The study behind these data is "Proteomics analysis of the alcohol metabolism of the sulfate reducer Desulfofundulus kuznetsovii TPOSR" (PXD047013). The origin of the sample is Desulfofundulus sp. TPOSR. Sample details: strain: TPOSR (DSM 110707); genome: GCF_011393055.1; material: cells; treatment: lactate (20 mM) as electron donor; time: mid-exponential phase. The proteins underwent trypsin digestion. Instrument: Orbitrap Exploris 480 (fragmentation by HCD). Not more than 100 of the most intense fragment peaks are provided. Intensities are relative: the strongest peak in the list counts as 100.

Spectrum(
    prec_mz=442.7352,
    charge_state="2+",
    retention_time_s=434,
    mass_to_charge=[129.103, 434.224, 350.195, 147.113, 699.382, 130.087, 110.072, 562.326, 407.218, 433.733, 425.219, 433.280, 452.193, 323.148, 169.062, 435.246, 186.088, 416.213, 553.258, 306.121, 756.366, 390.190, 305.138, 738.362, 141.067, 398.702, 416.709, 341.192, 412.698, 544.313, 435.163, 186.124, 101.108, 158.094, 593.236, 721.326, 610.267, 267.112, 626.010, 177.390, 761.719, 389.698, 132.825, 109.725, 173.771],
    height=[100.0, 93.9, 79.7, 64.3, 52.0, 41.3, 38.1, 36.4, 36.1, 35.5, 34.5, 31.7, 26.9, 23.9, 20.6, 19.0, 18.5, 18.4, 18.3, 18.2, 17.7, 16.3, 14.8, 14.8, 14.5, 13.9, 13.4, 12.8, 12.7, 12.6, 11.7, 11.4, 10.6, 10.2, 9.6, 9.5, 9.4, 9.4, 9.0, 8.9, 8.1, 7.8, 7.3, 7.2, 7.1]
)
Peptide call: ANHETGKK
Reliability: almost certain
Molecular formula: C36H61N13O13
Mass error: +5.3 ppm
Intensity explained: 80%
Residues whose order the peaks leave open: T5-G6
Peak identities:
y1-H2O	129.103
p-NH3^2	434.224
y6^2	350.195
y1	147.113
y6	699.382
y1-NH3	130.087
immonium H	110.072
y5	562.326
y7^2	407.218
p-H2O^2	433.733
y4	433.280
b4	452.193
b3	323.148
b2-NH3	169.062
b2	186.088
b3-NH3	306.121
b3-H2O	305.138
b7	738.362
y7-NH3^2	398.702
y6-H2O^2	341.192
y5-H2O	544.313
b4-NH3	435.163
int(GK)	186.124
immonium K	101.108
a2	158.094
b6-NH3	593.236
b7-NH3	721.326
b6	610.267
int(HE)	267.112